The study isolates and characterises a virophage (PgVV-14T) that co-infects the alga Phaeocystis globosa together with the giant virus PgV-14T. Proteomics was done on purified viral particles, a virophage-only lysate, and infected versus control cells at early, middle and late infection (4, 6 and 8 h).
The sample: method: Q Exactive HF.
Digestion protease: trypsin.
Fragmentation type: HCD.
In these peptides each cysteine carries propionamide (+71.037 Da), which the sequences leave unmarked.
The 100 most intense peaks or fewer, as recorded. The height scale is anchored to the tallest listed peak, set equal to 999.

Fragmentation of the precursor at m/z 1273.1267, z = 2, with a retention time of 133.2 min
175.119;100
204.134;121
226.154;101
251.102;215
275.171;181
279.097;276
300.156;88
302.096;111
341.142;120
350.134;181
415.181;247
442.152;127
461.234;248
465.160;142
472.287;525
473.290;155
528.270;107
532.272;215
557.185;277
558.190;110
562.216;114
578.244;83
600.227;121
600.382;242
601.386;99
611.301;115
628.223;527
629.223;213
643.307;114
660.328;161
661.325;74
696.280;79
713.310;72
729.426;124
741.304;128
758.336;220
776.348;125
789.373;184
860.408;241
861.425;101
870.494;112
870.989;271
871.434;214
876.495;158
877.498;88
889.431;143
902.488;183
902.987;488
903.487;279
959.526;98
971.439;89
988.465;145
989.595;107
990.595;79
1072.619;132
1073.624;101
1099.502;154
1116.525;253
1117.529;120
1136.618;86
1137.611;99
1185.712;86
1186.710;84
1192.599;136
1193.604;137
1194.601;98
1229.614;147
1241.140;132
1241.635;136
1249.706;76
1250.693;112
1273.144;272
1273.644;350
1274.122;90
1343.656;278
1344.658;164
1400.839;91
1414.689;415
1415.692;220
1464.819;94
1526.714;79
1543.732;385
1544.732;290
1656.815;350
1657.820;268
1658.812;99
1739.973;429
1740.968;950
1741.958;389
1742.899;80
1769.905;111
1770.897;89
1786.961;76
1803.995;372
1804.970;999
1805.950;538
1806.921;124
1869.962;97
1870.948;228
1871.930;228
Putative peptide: IDDALM(ox)TLLEANIQQAEQAGEAGK
Confidence in the match: firm
Modified residues: oxidation on M6 | Intensity explained: 34% | Cleavages seen: 18 of 23 | From protein: Uncharacterized protein (PANT1444_LOCUS5053, A0A7S0E908) | Location: 176-199 | Precursor neutral mass: 2544.239 Da
Explained peaks:
| m/z | ion |
|---|---|
| 204.134 | y2 |
| 275.171 | y3 |
| 300.156 | internal-DAL |
| 302.096 | internal-DDA |
| 415.181 | b4 |
| 461.234 | y5 |
| 528.270 | b5 |
| 532.272 | y6 |
| 611.301 | b6-CH4SO |
| 643.307 | y7-NH3 |
| 660.328 | y7 |
| 661.325 | y7 M+1 |
| 758.336 | b7-H2O |
| 776.348 | b7 |
| 789.373 | y8 |
| 860.408 | y9 |
| 889.431 | b8 |
| 971.439 | y10-NH3 |
| 988.465 | y10 |
| 1099.502 | y11-NH3 |
| 1116.525 | y11 |
| 1117.529 | y11 M+1 |
| 1229.614 | y12 |
| 1343.656 | y13 |
| 1344.658 | y13 M+1 |
| 1414.689 | y14 |
| 1415.692 | y14 M+1 |
| 1526.714 | y15-NH3 |
| 1543.732 | y15 |
| 1544.732 | y15 M+1 |
| 1656.815 | y16 |
| 1657.820 | y16 M+1 |
| 1658.812 | y16 M+2 |
| 1769.905 | y17 |
| 1770.897 | y17 M+1 |
| 1870.948 | y18 |